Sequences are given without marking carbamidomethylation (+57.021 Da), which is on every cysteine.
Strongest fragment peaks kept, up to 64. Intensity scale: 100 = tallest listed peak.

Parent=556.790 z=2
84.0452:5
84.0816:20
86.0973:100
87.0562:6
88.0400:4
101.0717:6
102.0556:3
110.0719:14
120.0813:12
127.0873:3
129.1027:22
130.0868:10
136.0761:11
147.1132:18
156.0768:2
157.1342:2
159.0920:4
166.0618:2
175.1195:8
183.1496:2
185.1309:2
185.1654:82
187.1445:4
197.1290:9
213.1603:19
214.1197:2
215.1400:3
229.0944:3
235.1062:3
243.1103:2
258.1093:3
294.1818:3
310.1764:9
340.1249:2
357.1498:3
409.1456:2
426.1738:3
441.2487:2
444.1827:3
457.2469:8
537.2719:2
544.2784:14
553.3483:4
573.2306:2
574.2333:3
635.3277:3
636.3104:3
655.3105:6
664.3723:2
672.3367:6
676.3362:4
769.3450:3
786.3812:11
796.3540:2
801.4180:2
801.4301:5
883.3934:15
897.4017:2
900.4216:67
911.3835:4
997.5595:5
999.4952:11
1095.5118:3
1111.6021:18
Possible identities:
1) LVNNQSFYK: 99%
Modified residues: none
Elemental formula: C51H77N13O15
Bonds covered: 8 of 8
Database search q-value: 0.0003
Source protein: Glycosyltransferase (HWQ14_12990, A0A7H8UGD7)
Measured neutral mass: 1111.565 Da
Residues the ladder does not order: none
Matched peaks: 84.0452 Imm-Q-NH3, 84.0816 Imm-K-NH3, 86.0973 Imm-L/I, 87.0562 Imm-N, 101.0717 Imm-Q, 120.0813 Imm-F, 129.1027 y1-H2O, 130.0868 y1-NH3, 136.0761 Imm-Y, 147.1132 y1, 185.1654 a2, 213.1603 b2, 214.1197 int. VN, 229.0944 int. NN, 235.1062 int. SF, 243.1103 int. NQ, 310.1764 y2, 357.1498 int. NNQ, 441.2487 b4, 444.1827 int. NNQS, 457.2469 y3, 544.2784 y4, 655.3105 y5-NH3, 672.3367 y5, 786.3812 y6, 883.3934 y7-NH3, 900.4216 y7, 999.4952 y8

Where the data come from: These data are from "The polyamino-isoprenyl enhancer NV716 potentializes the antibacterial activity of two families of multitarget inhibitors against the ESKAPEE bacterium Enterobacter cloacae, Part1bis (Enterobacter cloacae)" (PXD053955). Sample organism: Enterobacter cloacae. Sample conditions: strain: ATCC 23355; material: cell lysate; extract: streptavidin enrichment of click-labelled proteins. Proteins were digested with trypsin. Measured on Q Exactive Plus. Processing: isotope clusters collapsed and converted to charge 1; other peaks left as measured.